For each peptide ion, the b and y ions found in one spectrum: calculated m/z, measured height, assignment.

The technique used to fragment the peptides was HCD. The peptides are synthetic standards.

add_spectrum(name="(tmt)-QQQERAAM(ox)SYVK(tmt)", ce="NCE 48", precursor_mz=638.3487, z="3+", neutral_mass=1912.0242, data=[(358.23, 589, "b1"), (376.28, 999, "y1"), (450.25, 260, "b5++"), (475.34, 440, "y2"), (485.77, 60, "b6++"), (486.29, 450, "b2"), (521.29, 70, "b7++"), (614.35, 400, "b3"), (638.41, 400, "y3"), (714.38, 30, "y10++"), (725.44, 220, "y4"), (743.39, 310, "b4"), (1537.76, 60, "b11")])

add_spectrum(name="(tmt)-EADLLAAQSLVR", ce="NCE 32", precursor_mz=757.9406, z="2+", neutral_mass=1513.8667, data=[(175.12, 450, "y1"), (274.19, 30, "y2"), (359.21, 390, "b1"), (387.27, 30, "y3"), (430.25, 150, "b2"), (474.30, 50, "y4"), (545.28, 999, "b3"), (602.36, 50, "y5"), (658.36, 270, "b4"), (673.40, 140, "y6"), (744.44, 280, "y7"), (771.45, 350, "b5"), (842.48, 330, "b6"), (857.52, 210, "y8"), (913.52, 220, "b7"), (970.60, 769, "y9"), (1041.58, 120, "b8"), (1085.63, 170, "y10"), (1128.61, 100, "b9"), (1156.67, 350, "y11"), (1241.69, 60, "b10"), (1340.76, 140, "b11")])

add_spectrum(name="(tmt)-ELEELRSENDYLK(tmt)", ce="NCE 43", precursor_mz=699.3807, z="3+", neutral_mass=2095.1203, data=[(359.21, 719, "b1"), (376.28, 999, "y1"), (472.30, 360, "b2"), (489.36, 420, "y2"), (500.29, 120, "b6++"), (543.80, 30, "b7++"), (601.34, 649, "b3"), (608.32, 70, "b8++"), (652.42, 400, "y3"), (665.35, 60, "b9++"), (683.88, 120, "y9++"), (722.86, 350, "b10++"), (730.38, 709, "b4"), (748.40, 30, "y10++"), (767.45, 70, "y4"), (804.39, 50, "b11++"), (843.47, 170, "b5"), (881.49, 70, "y5"), (1097.57, 60, "y7"), (1444.71, 40, "b10")])

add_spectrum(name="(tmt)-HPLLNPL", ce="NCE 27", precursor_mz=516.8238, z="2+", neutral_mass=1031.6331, data=[(132.10, 34, "y1"), (229.15, 999, "y2"), (343.20, 138, "y3"), (345.73, 69, "b4++"), (367.23, 655, "b1"), (402.75, 448, "b5++"), (451.28, 896, "b6++"), (456.28, 172, "y4"), (577.37, 551, "b3"), (666.42, 103, "y6"), (690.45, 241, "b4"), (804.49, 586, "b5")])